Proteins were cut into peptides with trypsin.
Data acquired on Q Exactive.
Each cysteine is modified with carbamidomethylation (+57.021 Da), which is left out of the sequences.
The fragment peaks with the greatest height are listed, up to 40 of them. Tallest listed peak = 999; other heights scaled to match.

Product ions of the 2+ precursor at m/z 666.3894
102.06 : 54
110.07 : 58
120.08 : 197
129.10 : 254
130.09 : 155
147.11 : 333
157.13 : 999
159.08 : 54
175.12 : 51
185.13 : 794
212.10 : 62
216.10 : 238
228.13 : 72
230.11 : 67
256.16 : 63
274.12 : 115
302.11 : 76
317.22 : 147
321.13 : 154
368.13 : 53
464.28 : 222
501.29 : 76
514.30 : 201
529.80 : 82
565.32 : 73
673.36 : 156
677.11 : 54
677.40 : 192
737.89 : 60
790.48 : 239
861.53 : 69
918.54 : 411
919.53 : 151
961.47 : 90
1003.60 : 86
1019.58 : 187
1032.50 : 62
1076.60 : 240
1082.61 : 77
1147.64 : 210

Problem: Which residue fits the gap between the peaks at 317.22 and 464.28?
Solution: Subtraction gives 147.06, which matches the residue mass of phenylalanine (F) (147.07).

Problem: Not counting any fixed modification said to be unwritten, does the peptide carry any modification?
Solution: No modification to report.

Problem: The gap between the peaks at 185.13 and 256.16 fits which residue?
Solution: Gap 71.03: alanine (A), residue mass 71.04.

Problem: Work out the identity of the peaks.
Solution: 147.11 [y1]; 317.22 [y3]; 464.28 [y4]; 677.40 [y6]; 790.48 [y7]; 861.53 [y8]; 918.54 [y9]; 1019.58 [y10]; 1076.60 [y11]; 1147.64 [y12]; 185.13 [b2]; 256.16 [b3]; 129.10 [y1-18]; 130.09 [y1-17]; 501.29 [y10-18^2]; 529.80 [y11-18^2]; 565.32 [y12-18^2]; 157.13 [a2]; 159.08 [internal-GT]; 212.10 [internal-AGT-18]; 216.10 [internal-GTG]; 228.13 [internal-LN]; 230.11 [internal-AGT]; 120.08 [F immonium]

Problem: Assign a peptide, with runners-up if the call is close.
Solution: ALAGTGALNVFAVK, confident, 99%

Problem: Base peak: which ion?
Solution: m/z: 157.13 | Ion: a2 | Description: the first 2 residues (AL), charge 1+, minus CO